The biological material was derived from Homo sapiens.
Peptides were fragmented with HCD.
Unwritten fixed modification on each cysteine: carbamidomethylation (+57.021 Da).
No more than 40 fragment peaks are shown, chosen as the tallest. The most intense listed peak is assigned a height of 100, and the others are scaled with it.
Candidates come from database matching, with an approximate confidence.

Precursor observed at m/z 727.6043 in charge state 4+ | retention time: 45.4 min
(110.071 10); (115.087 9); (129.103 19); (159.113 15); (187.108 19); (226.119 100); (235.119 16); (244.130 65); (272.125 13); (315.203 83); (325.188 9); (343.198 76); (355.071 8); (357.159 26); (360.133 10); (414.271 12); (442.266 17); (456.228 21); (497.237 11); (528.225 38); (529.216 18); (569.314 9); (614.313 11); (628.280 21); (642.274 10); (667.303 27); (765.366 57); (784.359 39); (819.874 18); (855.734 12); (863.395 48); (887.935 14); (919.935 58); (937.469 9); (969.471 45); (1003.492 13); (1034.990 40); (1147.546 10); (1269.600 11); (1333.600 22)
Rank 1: VSGVVGDPQMVLSAPHPGLSEAHNPAGHM[+15.9949]
How sure: almost certain
Molecular formula: C124H195N37O40S2
Precursor error: +2.7 ppm
Matched intensity: 91%
Protein match: Transcription factor E2-alpha (TCF3, P15923)
Residues: 626-654
Observed mass: 2906.388 Da
Order not fixed by the main ion series: V1-S2, G6-D7, P8-Q9, P15-H16, P17-H23, P25-A26, G27-M29
Interpreted peaks:
- 360.133: y3
- 528.225: y5
- 642.274: y6
- 1333.600: y13
- 667.303: y13(2+)
- 784.359: y15(2+)
- 819.874: y16(2+)
- 863.395: y17(2+)
- 919.935: y18(2+)
- 969.471: y19(2+)
- 1034.990: y20(2+)
- 1147.546: y22(2+)
- 765.366: y22(3+)
- 855.734: y25(3+)
- 187.108: b2
- 244.130: b3
- 343.198: b4
- 442.266: b5
- 614.313: b7
- 1269.600: y13-CH4SO
- 887.935: y18-CH4SO(2+)
- 937.469: y19-CH4SO(2+)
- 226.119: b3-H2O
- 325.188: b4-H2O
- 159.113: a2
- 315.203: a4
- 414.271: a5
- 235.119: internal PH
- 272.125: internal VGD
- 357.159: internal PQM
- 456.228: internal PQMV
- 569.314: internal PQMVL
- 110.071: Imm-H